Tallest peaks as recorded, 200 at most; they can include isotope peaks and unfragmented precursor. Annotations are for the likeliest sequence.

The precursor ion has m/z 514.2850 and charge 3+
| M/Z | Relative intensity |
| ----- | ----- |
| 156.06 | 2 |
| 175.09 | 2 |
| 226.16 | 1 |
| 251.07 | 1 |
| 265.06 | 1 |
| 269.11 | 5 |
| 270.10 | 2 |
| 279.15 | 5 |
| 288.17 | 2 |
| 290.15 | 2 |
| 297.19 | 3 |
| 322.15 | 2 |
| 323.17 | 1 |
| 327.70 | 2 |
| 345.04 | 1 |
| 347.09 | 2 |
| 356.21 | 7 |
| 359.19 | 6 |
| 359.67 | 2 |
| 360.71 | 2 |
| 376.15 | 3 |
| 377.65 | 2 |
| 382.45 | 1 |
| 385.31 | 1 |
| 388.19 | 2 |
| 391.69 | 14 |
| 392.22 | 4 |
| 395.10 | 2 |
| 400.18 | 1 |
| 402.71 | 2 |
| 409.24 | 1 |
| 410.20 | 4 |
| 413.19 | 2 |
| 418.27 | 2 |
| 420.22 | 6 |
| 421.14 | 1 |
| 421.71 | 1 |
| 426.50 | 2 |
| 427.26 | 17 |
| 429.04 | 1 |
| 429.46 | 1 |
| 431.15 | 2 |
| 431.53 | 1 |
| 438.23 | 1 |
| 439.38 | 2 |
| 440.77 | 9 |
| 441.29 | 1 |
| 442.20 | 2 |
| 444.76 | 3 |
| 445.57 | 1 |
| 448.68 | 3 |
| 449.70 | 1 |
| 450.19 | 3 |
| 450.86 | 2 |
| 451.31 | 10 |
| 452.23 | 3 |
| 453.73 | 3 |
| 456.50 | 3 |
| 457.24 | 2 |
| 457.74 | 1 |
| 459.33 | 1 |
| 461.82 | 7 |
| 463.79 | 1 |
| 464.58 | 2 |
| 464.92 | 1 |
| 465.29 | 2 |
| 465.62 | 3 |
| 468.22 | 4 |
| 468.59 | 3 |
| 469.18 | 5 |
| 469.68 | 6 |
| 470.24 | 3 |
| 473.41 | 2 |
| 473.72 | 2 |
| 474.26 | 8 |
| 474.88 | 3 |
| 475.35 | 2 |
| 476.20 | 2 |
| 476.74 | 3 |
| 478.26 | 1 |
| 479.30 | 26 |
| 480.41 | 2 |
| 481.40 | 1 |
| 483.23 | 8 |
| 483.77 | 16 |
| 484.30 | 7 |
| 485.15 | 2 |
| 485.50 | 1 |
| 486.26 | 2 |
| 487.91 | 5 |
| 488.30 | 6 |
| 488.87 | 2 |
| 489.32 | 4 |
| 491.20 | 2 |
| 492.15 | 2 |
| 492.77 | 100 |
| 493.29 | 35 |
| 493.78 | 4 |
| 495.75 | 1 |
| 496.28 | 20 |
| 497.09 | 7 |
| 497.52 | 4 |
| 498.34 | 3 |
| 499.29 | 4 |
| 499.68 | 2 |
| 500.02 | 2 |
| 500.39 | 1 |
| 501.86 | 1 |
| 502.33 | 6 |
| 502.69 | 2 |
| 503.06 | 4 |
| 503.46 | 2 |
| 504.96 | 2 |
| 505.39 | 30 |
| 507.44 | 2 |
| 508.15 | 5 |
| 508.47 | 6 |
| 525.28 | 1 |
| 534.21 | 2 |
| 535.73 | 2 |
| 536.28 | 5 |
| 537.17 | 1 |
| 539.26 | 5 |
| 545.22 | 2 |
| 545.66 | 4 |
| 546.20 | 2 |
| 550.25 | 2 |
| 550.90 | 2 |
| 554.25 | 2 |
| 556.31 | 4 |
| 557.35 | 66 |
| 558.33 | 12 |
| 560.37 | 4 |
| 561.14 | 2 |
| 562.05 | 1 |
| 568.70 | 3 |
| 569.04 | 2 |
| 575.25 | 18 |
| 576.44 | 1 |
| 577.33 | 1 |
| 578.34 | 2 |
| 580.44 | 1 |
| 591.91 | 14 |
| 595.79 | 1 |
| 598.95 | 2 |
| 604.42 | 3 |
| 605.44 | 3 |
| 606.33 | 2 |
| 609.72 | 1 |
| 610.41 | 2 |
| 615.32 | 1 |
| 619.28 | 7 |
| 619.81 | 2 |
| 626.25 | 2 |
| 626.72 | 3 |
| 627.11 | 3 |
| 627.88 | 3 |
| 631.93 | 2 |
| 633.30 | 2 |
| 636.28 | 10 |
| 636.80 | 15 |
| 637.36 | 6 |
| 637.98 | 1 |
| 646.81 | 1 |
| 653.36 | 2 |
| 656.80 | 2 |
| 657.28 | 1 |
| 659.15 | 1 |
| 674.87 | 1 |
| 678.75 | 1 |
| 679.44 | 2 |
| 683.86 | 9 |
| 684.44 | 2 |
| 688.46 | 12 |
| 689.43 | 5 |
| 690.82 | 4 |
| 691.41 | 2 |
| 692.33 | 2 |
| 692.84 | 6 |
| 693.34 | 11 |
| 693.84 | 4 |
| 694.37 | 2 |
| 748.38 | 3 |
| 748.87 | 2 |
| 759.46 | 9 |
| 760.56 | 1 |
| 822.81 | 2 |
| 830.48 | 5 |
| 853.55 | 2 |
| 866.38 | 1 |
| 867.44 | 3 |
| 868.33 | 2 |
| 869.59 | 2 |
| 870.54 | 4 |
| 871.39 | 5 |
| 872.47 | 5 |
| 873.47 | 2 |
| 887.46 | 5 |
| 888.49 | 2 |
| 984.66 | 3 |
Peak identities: 175.09 y1 +R, 359.19 y3 +AL, 474.26 y4 +D, 575.25 y5 +T, 688.46 y6 +L, 759.46 y7 +A, 830.48 y8 +A, 887.46 y9 +G, 984.66 y10 +P, 492.77 y10^2, 420.22 b1 +[TMTpro]-D, 557.35 b2 +H, 391.69 b5^2 +PGA, 853.55 b6 +A, 427.26 b6^2, 591.91 b9^2 +LTD, 683.86 b11^2 +AL, 636.28 b3-18, 693.34 b4-18, 483.77 b7^2 or y10-18^2, 421.14 b1 iso1, 576.44 y5 iso1, 689.43 y6 iso1, 760.56 y7 iso1, 888.49 y9 iso1
Candidates, best first:
- [TMTpro]-DHPGAALTDALR (very high, 99%)
Elemental formula: C60[13C]7H110N18[15N]2O21
Calculated monoisotopic mass: 1539.8330 Da
Precursor mass error: +0.1 ppm
Explained intensity: 37%
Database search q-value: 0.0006
Protein: Monooxygenase (KY5_6676, A0A291QJQ1)
Species: Streptomyces formicae
Observed mass: 1539.833 Da
Specificity: one end was not made by the enzyme
Order not shown by the fragments: A10-L11

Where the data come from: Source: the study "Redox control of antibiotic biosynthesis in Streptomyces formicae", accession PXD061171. Biological source: Streptomyces formicae. Proteins were cut into peptides with trypsin. The spectra come from Orbitrap Eclipse, and fragmentation was by CID. The fragment scans are low resolution (about ±0.5 m/z).